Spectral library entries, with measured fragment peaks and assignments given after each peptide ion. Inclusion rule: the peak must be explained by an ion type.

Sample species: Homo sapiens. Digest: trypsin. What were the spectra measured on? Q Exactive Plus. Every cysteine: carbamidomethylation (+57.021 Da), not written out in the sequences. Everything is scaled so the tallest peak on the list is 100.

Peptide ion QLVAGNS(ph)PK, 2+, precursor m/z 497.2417
143.118	4	int. VA-CO
147.112	4	y(1)
171.112	7	int. VA
214.155	50	a(2)
224.139	51	b(2)-H2O
226.154	12	y(2)-H2O
242.149	19	b(2)
244.165	62	y(2)
313.186	11	y(3)-H3PO4
324.191	29	b(3)-NH3
341.217	10	b(3)
427.228	15	y(4)-H3PO4
484.250	38	y(5)-H3PO4
488.236	22	p-H2O^2+
555.287	91	y(6)-H3PO4
582.228	56	y(5)
653.263	100	y(6)
654.356	82	y(7)-H3PO4
752.333	57	y(7)
ID confidence: high

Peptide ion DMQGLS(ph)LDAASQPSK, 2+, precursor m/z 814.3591
129.102	14	y(1)-H2O
130.084	4	y(1)-NH3
147.113	12	y(1)
186.087	8	int. QG
216.133	4	y(2)-H2O
219.079	41	a(2)
226.118	5	int. QP
229.063	4	b(2)-H2O
234.144	16	y(2)
247.074	17	b(2)
258.107	4	int. DAA
260.105	4	int. MQ
313.185	11	y(3)-H2O
331.197	100	y(3)
375.133	9	b(3)
432.155	18	b(4)
442.228	13	y(4)-NH3
459.253	6	y(4)
546.288	26	y(5)
617.325	19	y(6)
688.362	31	y(7)
803.386	38	y(8)
916.476	13	y(9)
985.491	32	y(10)-H3PO4
1098.573	19	y(11)-H3PO4
1155.597	50	y(12)-H3PO4
ID confidence: fairly high